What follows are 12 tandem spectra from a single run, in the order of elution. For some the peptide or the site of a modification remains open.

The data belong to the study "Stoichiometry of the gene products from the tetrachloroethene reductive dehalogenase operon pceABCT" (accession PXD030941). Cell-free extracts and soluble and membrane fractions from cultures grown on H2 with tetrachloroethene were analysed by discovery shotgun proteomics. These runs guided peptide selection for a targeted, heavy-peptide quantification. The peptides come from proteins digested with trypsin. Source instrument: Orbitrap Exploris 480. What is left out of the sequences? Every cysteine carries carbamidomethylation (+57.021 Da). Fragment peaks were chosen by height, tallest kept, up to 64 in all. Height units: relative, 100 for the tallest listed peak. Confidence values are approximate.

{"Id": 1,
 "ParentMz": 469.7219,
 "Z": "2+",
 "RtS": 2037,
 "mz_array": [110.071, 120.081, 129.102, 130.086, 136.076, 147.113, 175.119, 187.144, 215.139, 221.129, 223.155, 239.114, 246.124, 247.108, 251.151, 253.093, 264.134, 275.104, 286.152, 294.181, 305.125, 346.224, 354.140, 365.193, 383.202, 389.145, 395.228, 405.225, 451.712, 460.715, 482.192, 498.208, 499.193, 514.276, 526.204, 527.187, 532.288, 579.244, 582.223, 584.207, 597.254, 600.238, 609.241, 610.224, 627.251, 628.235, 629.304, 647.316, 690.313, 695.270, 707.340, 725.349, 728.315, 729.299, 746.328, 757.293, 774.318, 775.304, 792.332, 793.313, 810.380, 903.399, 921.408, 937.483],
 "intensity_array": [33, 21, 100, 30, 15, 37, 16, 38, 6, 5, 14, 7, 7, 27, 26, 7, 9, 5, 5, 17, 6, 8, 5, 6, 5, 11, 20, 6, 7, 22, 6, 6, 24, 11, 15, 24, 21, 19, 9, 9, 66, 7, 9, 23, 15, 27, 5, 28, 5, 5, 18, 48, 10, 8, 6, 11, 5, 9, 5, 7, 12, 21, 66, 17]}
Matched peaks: [(110.071, "Imm-H"), (120.081, "Imm-F"), (129.102, "y1-H2O"), (130.086, "y1-NH3"), (136.076, "Imm-Y"), (147.113, "y1"), (264.134, "a2"), (275.104, "b2-NH3"), (294.181, "y2"), (354.140, "int(DHT)"), (389.145, "b3-H2O"), (395.228, "y3"), (460.715, "precursor-H2O++"), (514.276, "y4-H2O"), (526.204, "b4-H2O"), (527.187, "b4-NH3"), (532.288, "y4"), (627.251, "b5-H2O"), (628.235, "b5-NH3"), (629.304, "y5-H2O"), (647.316, "y5"), (774.318, "b6-H2O"), (775.304, "b6-NH3"), (792.332, "b6"), (810.380, "y6")]
Top candidate: QYDHTFK (almost certain)

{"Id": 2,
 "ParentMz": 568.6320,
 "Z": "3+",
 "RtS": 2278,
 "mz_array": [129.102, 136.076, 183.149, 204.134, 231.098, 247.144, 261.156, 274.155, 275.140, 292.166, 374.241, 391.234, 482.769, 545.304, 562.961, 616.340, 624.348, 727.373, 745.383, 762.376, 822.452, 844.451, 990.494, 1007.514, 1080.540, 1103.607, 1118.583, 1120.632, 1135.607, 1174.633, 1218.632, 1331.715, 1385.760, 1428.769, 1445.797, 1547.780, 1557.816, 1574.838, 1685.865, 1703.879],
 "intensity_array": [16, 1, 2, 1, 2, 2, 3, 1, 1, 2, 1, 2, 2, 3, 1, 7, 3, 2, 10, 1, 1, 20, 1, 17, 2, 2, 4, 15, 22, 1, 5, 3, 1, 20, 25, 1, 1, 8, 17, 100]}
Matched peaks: [(231.098, "a2"), (482.769, "y9++"), (562.961, "precursor-NH3+++"), (624.348, "y6"), (1080.540, "b9"), (1103.607, "y10-NH3"), (1120.632, "y10"), (1218.632, "y11-NH3"), (1331.715, "y12-NH3"), (1428.769, "y13-NH3"), (1445.797, "y13"), (1557.816, "y14-NH3"), (1574.838, "y14"), (1703.879, "precursor")]
Top candidate: EEPIDRPSRPSPAPR (highly likely)
Further peaks fit a co-eluting peptide: KYVEAGNLGGK, charge 2, m/z 568.31; its peaks: y2 204.134, y3 261.156, b2 292.166, y4 374.241, b3 391.234, y6 545.304, y7 616.340, y8 745.383, b7 762.376, y9 844.451, y10 1007.514

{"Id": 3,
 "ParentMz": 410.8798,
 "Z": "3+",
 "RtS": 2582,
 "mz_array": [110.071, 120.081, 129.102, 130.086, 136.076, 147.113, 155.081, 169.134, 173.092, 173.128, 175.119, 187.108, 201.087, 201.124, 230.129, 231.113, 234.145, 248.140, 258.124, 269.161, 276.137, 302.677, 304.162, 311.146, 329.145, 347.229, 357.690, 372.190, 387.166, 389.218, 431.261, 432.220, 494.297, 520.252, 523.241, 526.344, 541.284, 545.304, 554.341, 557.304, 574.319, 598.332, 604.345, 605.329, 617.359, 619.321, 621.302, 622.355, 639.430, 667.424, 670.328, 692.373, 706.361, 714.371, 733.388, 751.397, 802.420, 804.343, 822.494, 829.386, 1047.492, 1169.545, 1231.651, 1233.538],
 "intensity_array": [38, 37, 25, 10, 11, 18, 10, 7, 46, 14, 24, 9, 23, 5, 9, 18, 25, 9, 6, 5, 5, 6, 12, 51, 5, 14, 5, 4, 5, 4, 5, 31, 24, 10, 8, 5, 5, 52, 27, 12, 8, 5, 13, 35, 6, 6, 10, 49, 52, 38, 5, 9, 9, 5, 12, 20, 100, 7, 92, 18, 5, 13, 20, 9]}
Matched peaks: [(110.071, "Imm-H"), (120.081, "Imm-F"), (175.119, "y1"), (520.252, "b10-NH3++"), (541.284, "y5"), (670.328, "y6")]
Top candidate: LAFTQEAAHSR (highly likely)

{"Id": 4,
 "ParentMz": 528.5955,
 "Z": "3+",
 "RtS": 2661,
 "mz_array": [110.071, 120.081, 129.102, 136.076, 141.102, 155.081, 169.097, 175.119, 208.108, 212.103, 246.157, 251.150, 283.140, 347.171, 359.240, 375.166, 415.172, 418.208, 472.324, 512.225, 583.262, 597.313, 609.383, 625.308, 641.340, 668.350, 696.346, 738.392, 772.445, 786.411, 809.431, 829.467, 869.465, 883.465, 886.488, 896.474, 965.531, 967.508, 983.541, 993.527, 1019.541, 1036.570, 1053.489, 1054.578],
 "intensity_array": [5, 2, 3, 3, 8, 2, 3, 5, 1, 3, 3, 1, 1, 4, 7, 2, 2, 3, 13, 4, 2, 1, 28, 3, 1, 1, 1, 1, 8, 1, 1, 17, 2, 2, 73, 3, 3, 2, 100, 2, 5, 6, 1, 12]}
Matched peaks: [(110.071, "Imm-H"), (136.076, "Imm-Y"), (175.119, "y1")]
Top candidate: YLDHPLAGNYAGHR (about even)
Further peaks fit a co-eluting peptide: APGGYHIIAR, charge 2, m/z 527.79; its peaks: b2 169.097, y2 246.157, b4 283.140, y3 359.240, y4 472.324, b6 583.262, y5 609.383, b7 696.346, y6 772.445, b8 809.431, y7 829.467, y8 886.488, y9 983.541

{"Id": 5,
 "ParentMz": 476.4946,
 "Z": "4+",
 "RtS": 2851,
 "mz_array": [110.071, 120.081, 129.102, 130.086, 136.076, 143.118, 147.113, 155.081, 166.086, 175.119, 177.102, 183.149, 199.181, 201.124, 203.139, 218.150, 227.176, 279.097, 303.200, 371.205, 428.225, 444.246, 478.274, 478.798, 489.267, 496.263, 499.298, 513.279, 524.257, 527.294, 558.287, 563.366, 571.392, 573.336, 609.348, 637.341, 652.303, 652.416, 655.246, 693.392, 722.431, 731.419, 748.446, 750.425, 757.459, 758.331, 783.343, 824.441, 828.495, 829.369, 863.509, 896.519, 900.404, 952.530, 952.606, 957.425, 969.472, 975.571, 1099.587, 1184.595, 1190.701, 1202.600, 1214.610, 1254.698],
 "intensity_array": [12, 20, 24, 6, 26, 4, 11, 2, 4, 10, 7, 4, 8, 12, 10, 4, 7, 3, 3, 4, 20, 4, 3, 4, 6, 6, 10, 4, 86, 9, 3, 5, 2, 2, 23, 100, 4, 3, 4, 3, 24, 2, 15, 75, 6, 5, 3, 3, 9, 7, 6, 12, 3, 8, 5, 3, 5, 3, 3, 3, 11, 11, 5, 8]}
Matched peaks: [(120.081, "b2-NH3++"), (129.102, "y1-H2O"), (130.086, "y1-NH3"), (136.076, "Imm-Y"), (147.113, "y1"), (177.102, "b3-H2O++"), (201.124, "y2-NH3"), (218.150, "y2"), (371.205, "b3"), (428.225, "b4"), (444.246, "y4"), (499.298, "a5"), (527.294, "b5"), (558.287, "y5"), (896.519, "y8")]
Top candidate: RVDGVYDSDPLKNPEAK (almost certain)

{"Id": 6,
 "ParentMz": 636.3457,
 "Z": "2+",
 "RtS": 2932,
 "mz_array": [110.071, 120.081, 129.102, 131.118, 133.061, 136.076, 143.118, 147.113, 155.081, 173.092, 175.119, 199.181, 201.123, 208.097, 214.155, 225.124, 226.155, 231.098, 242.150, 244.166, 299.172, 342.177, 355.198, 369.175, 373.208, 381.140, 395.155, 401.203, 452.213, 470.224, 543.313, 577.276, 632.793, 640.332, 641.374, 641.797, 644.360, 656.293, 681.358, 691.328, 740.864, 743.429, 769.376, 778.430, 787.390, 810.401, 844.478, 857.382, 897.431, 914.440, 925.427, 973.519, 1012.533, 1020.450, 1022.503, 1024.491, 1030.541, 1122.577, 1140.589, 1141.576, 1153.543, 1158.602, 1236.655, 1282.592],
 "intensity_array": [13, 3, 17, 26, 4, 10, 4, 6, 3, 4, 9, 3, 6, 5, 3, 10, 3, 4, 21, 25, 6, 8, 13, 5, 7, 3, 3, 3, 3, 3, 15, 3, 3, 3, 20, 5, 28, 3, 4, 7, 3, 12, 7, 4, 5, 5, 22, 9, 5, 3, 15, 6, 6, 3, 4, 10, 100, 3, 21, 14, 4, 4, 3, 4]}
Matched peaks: [(129.102, "y1-H2O"), (147.113, "y1"), (201.123, "int(TV)"), (214.155, "a2"), (225.124, "b2-NH3"), (226.155, "y2-H2O"), (231.098, "int(ET)"), (242.150, "b2"), (244.166, "y2"), (299.172, "b3"), (355.198, "y3-H2O"), (373.208, "y3"), (401.203, "int(TGIE)"), (543.313, "y5"), (644.360, "y6"), (743.429, "y7"), (769.376, "b8-NH3"), (844.478, "y8"), (973.519, "y9"), (1012.533, "y10-H2O"), (1030.541, "y10"), (1140.589, "y11-H2O"), (1141.576, "y11-NH3"), (1158.602, "y11")]
Top candidate: LQGETVTGIEPK (almost certain)

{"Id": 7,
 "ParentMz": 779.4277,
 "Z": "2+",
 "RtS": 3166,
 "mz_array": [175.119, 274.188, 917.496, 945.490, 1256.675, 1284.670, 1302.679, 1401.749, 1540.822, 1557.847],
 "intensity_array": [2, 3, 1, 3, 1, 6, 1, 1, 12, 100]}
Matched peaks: [(175.119, "y1"), (274.188, "y2"), (917.496, "a9"), (945.490, "b9"), (1256.675, "a12"), (1284.670, "b12"), (1302.679, "y12"), (1401.749, "y13"), (1557.847, "precursor")]
Top candidate: RVGGANYQVPIEVR (highly likely)

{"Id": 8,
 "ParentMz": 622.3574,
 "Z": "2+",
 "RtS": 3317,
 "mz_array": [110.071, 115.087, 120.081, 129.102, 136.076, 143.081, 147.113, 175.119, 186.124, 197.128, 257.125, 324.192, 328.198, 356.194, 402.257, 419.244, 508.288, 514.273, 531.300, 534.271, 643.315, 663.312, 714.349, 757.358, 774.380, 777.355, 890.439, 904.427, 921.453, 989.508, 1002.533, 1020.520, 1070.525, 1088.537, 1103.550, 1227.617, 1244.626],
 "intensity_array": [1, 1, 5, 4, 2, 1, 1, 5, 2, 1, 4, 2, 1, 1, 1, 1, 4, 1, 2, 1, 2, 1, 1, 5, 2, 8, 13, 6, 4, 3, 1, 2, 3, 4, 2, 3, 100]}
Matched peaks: [(129.102, "y1-H2O"), (147.113, "y1"), (1002.533, "y10")]
Top candidate: KLGGPMTDLALK (about even)

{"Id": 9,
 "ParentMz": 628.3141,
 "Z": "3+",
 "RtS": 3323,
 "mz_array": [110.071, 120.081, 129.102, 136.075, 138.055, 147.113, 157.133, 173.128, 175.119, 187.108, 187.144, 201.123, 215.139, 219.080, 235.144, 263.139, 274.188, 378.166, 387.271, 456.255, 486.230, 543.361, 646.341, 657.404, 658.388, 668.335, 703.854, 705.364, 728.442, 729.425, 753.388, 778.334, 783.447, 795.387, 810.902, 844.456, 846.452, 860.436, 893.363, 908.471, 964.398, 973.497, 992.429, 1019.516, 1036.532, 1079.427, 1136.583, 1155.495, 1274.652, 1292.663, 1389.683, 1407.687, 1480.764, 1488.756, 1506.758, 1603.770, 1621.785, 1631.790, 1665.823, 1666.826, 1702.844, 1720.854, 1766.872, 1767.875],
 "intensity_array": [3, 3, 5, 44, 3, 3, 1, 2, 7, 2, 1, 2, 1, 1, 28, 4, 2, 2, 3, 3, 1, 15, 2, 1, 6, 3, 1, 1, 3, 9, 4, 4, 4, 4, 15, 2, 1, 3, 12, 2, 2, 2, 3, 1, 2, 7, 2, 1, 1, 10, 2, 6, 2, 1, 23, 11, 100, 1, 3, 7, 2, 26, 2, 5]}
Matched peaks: [(136.075, "Imm-Y"), (175.119, "y1"), (235.144, "a2"), (263.139, "b2"), (274.188, "y2"), (378.166, "b3"), (387.271, "y3"), (486.230, "int(DVDR)"), (543.361, "y5"), (646.341, "y11++"), (657.404, "y6"), (703.854, "y12++"), (728.442, "y7"), (753.388, "y13++"), (810.902, "y14++"), (860.436, "y15++"), (1155.495, "b9"), (1274.652, "y11-NH3"), (1389.683, "y12-NH3"), (1488.756, "y13-NH3"), (1603.770, "y14-NH3"), (1702.844, "y15-NH3")]
Top candidate: YVDVDRYEDANGVLVR (almost certain)

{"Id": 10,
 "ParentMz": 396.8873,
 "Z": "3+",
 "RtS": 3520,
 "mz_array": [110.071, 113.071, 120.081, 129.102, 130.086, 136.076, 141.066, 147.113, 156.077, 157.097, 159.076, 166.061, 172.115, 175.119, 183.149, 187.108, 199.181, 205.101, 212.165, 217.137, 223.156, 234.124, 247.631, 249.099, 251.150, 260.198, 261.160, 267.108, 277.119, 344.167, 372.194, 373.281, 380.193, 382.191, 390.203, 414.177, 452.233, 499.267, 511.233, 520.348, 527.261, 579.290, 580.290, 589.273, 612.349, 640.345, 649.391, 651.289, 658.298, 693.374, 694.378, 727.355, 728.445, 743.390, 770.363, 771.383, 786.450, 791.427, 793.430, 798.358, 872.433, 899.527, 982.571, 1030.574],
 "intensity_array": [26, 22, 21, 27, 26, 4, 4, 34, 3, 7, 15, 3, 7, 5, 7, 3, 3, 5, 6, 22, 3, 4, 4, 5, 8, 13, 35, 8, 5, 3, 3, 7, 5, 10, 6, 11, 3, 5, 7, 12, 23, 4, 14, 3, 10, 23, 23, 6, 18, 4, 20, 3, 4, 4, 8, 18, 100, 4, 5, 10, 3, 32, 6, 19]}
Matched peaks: [(110.071, "Imm-H"), (120.081, "Imm-F"), (129.102, "y1-H2O"), (130.086, "y1-NH3"), (141.066, "b2-H2O"), (147.113, "y1"), (159.076, "b2"), (223.156, "int(LH-CO)"), (249.099, "int(HE-H2O)"), (251.150, "int(LH)"), (260.198, "y2"), (261.160, "int(FL)"), (267.108, "int(HE)"), (277.119, "int(EF)"), (372.194, "int(EFL-H2O)"), (373.281, "y3"), (380.193, "int(LHE)"), (382.191, "int(MLH)"), (390.203, "int(EFL)"), (414.177, "int(HEF)"), (511.233, "int(MLHE)"), (520.348, "y4"), (527.261, "int(LHEF)"), (649.391, "y5"), (651.289, "b6-H2O"), (786.450, "y6"), (798.358, "b7-H2O"), (899.527, "y7"), (1030.574, "y8")]
Top candidate: GTMLHEFLIK (almost certain)

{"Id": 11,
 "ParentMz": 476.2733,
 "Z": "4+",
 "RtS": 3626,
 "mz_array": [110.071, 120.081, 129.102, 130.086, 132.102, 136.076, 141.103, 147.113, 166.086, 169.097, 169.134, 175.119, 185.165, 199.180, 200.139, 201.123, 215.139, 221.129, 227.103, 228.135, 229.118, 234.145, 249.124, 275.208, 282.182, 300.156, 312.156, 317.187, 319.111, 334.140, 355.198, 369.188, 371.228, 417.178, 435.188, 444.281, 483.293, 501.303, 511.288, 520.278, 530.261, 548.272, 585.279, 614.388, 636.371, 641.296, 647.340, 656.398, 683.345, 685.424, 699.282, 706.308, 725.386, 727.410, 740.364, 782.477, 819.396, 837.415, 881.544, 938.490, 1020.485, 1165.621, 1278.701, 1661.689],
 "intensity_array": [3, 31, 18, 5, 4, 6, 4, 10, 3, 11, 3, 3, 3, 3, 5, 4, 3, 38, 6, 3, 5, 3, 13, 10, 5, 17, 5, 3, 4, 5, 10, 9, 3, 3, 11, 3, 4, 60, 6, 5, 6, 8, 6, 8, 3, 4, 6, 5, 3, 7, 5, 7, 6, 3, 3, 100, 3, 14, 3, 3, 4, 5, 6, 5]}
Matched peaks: [(110.071, "Imm-H"), (129.102, "y1-H2O"), (130.086, "y1-NH3"), (147.113, "y1"), (200.139, "b2"), (234.145, "y2"), (444.281, "y4"), (483.293, "a5"), (511.288, "b5"), (938.490, "y8"), (1165.621, "y10"), (1278.701, "y11")]
Top candidate: KAPDVILNIDHIEPISK (highly likely)

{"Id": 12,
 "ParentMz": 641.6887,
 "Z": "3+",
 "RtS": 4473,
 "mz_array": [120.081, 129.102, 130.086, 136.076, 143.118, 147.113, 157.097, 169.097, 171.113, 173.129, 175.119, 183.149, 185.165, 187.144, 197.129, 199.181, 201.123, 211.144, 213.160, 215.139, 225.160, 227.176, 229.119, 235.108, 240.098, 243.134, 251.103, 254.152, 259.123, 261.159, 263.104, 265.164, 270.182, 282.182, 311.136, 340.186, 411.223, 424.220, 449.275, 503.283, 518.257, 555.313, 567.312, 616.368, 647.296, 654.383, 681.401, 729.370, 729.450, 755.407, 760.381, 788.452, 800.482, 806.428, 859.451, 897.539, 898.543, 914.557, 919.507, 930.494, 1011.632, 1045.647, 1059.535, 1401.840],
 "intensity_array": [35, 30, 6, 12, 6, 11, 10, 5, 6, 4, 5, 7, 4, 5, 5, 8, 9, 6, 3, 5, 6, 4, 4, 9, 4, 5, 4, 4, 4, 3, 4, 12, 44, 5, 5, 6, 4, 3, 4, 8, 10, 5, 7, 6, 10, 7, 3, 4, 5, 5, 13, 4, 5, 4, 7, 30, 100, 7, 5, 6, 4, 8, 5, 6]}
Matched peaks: [(129.102, "y1-H2O"), (130.086, "y1-NH3"), (147.113, "y1"), (240.098, "b2-H2O"), (311.136, "b3-H2O"), (424.220, "b4-H2O"), (518.257, "y5"), (555.313, "b5"), (647.296, "y6"), (654.383, "b6"), (760.381, "y7"), (859.451, "y8"), (930.494, "y9"), (1059.535, "y10")]
Top candidate: EQALLVPLEAVIEGEGQK (almost certain)